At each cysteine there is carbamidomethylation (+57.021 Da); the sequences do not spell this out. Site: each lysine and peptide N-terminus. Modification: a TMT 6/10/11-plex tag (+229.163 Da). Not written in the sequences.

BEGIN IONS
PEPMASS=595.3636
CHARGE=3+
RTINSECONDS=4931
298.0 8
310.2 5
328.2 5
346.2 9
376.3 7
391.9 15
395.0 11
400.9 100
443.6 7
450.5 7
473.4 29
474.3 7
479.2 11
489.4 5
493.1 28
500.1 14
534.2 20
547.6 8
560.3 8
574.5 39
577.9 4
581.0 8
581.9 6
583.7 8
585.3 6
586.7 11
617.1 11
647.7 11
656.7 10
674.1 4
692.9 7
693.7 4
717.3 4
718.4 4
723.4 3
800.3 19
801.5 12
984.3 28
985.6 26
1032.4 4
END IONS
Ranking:
1. AVPPPPPVPTEPK (99%)
PTMs: only the fixed ones
Chemical formula: C79[13C]8H140N16[15N]2O21
Calculated mass: 1783.0650 Da
Mass error: +2.3 ppm
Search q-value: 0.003
Source protein: Splicing factor 3A subunit 1 (SF3A1, Q15459)
Measured neutral mass: 1783.069 Da
Termini: one end was not made by the enzyme
Order not fixed by the main ion series: A1-V2, P7-V8, P9-E11
Peak annotations: {"b5^2+": 346.2, "y1": 376.3, "b6^2+": 395.0, "y5^2+": 400.9, "y2": 473.4, "y2 M+1": 474.3, "b3-H2O": 479.2, "b8^2+": 493.1, "y3-NH3": 585.3, "y9-H2O^2+": 586.7, "b11^2+": 656.7, "y11^2+": 692.9, "y5": 800.3, "y5 M+1": 801.5, "b8": 984.3}

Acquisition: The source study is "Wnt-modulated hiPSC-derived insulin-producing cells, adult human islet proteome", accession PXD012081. Sample organism: Homo sapiens. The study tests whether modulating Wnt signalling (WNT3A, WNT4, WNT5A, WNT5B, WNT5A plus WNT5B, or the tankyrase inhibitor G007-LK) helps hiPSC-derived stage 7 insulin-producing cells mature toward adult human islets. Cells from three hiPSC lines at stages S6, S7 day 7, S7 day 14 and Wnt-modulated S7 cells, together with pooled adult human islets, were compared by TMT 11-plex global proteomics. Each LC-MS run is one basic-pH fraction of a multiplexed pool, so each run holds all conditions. Recorded for this sample: run type: fraction series; material: hiPSC-derived pancreatic endocrine cells and adult pancreatic islets (mixed in TMT pool); extract: basic pH reversed-phase peptide fraction. Digest: trypsin. Peptides were fragmented with CID and the spectra were recorded on Orbitrap Fusion. Low-resolution MS/MS; allow 0.5 m/z on fragment masses.